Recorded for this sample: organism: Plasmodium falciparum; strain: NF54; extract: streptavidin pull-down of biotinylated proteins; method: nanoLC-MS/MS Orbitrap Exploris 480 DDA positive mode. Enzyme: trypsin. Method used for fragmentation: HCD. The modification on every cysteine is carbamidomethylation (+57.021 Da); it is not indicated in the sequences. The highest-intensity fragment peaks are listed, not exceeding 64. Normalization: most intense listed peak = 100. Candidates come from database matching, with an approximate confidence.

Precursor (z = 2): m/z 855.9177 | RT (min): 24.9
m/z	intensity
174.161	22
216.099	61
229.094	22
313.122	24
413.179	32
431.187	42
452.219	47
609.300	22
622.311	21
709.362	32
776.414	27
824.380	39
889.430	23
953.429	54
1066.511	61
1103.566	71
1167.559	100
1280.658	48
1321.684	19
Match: TNNTLTIEDSGIGM(+15.99)TK 0.99
Molecular formula: C69H119N19O29S
Bond coverage: 9 of 15
Annotation:
174.161	22	none
216.099	61	b2
229.094	22	internal NN
313.122	24	none
413.179	32	b4-H2O
431.187	42	b4
452.219	47	y4
609.300	22	none
622.311	21	y6
709.362	32	y7
776.414	27	none
824.380	39	y8
889.430	23	y9-CH4SO
953.429	54	y9
1066.511	61	y10
1103.566	71	y11-CH4SO
1167.559	100	y11
1280.658	48	y12
1321.684	19	none